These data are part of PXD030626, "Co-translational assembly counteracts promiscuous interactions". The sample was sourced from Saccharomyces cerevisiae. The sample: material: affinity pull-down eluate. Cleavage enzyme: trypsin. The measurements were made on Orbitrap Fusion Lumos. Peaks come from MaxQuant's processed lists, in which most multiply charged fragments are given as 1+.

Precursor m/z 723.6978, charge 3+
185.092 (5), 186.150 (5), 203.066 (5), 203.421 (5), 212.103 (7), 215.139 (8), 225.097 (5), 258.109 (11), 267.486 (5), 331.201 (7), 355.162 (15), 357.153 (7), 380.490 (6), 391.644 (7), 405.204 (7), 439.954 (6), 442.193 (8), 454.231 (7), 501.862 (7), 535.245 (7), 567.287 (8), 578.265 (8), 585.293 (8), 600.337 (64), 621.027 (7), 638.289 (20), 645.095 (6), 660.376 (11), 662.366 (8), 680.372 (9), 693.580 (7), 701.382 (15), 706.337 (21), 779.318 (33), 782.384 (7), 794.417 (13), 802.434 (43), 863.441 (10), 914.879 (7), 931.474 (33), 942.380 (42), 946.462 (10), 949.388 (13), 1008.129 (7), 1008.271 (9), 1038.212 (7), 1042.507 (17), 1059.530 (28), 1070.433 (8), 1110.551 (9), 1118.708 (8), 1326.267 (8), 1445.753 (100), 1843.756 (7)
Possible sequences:
1. ITQHSLNSTQQETTPEQVK 99%
PTMs: none
Monoisotopic mass: 2168.0709 Da
Mass error: +0.3 ppm
Explained intensity: 39%
Backbone bonds with an ion: 9 of 18
From protein: Non-structural maintenance of chromosome element 4 (NSE4, P43124)
Residues: 272-290
Taxon: Saccharomyces cerevisiae
Neutral mass: 2168.072 Da
Order not fixed by the main ion series: I1-T2, Q3-S5, S8-Q10, P15-K19
Fragment matches: [(215.139, "b2"), (355.162, "internal-PEQ"), (454.231, "internal-PEQV"), (567.287, "b5"), (585.293, "y10-H2O++"), (600.337, "y5"), (662.366, "b6-H2O"), (680.372, "b6"), (701.382, "y6"), (794.417, "b7"), (802.434, "y7"), (863.441, "b8-H2O"), (931.474, "y8"), (1042.507, "y9-NH3"), (1059.530, "y9"), (1110.551, "b10")]